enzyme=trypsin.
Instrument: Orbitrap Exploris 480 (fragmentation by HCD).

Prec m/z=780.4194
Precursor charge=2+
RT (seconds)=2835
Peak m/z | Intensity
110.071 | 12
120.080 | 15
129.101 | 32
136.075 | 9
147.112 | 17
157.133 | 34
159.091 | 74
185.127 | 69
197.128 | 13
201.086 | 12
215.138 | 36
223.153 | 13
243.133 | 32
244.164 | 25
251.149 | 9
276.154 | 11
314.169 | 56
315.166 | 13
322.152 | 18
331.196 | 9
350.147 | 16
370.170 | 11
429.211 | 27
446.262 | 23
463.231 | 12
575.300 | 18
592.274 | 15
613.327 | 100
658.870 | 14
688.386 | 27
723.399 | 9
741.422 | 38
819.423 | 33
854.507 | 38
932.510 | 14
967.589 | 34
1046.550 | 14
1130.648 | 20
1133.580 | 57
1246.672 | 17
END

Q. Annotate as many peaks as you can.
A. 147.112 y1; 276.154 y2; 446.262 y4; 575.300 y5; 688.386 y6; 819.423 y7; 932.510 y8; 1046.550 y9; 1133.580 y10; 1246.672 y11; 185.127 b2; 314.169 b3; 129.101 y1-H2O; 723.399 b7-H2O; 157.133 a2; 201.086 int(AE); 215.138 int(EI-CO); 243.133 int(EI); 315.166 int(ISN)

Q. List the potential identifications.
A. LAEISNLMLEGIEK [99%]

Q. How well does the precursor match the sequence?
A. The calculated m/z equals 780.4211; accordingly, the error equals -2.2 ppm.